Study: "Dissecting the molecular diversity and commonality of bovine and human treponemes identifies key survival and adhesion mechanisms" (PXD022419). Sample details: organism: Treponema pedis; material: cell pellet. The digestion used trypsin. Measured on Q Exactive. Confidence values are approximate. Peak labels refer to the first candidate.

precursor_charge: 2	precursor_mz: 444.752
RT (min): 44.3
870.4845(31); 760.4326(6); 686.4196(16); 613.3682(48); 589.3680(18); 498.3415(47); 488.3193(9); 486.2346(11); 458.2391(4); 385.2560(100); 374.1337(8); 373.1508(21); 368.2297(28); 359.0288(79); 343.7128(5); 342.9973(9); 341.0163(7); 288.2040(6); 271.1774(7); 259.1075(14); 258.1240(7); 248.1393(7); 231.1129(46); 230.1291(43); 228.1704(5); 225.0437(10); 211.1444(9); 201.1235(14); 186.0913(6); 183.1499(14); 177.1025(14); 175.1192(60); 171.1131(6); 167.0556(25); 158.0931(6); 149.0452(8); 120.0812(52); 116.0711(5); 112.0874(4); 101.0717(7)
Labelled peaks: y1 175.1192, y2 288.2040, y3 385.2560, y4 498.3415, y5 613.3682, y6 760.4326, y1-NH3 158.0931, y2-NH3 271.1774, y3-NH3 368.2297, b2-H2O 258.1240, b2-NH3 259.1075, b3-H2O 373.1508, b3-NH3 374.1337, b4-H2O 486.2346, a1 101.0717, a2 248.1393, int. IP-CO 183.1499, int. IP 211.1444, imm. R-NH3 112.0874, imm. F 120.0812
Possible sequences:
- QFDIPLR (high, 99%)
Formula: C41H65N11O11
Share of listed intensity explained: 56%
Cleavages seen: 6 of 6
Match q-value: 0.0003
Source protein: TPR protein (TPE_2785, S5ZRD0)
Position in protein: 96-102
Order not shown by the fragments: none